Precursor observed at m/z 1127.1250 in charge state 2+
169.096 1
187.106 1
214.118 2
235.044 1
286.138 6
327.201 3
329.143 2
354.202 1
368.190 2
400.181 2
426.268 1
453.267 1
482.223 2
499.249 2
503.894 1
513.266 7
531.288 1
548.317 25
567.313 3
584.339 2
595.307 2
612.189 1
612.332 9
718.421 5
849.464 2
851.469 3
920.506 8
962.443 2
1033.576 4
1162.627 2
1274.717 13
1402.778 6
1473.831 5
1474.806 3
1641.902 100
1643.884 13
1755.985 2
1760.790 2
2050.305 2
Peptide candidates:
* VADVNLPAAQLQIAMGIPLYR (99%)
Elemental formula: C102H169N27O28S; Theoretical neutral mass: 2252.2351 Da; Explained intensity: 83%; Taxon: Homo sapiens
Fragment ions: 169.096 int(PA); 214.118 int(VN); 286.138 b3; 327.201 int(VNL); 329.143 int(DVN); 368.190 int(PAAQ); 400.181 int(ADVN); 426.268 int(LQIA); 482.223 b5-NH3; 499.249 b5; 531.288 y4-NH3; 548.317 y4; 584.339 a6; 595.307 b6-NH3; 612.332 b6; 718.421 y6; 849.464 y7; 851.469 b9; 920.506 y8; 1033.576 y9; 1274.717 y11; 1402.778 y12; 1473.831 y13; 1641.902 y15

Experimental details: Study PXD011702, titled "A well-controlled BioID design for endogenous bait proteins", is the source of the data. organism=Homo sapiens. The study develops a BioID proximity-labelling design for endogenous p53 in which a T2A-BirA* module is knocked into the TP53 locus and a base editor converts T2A cleavage into a p53-BirA* fusion, giving isogenic control and bait populations. Endogenous-design samples are compared with forced overexpression of p53-BirA* and parental controls by label-free quantification after doxorubicin treatment, in biological triplicate. Conditions of this sample: strain: HCT116; material: cells; treatment: doxorubicin and biotin; dose: doxorubicin 1 µM; biotin 50 µM; time: 24 h; medium: McCoy's 5A with dialyzed FBS; extract: streptavidin enrichment of biotinylated proteins. The peptides result from digestion with trypsin. Spectra from Q Exactive. The software merged each recognised isotope cluster into one peak at charge 1.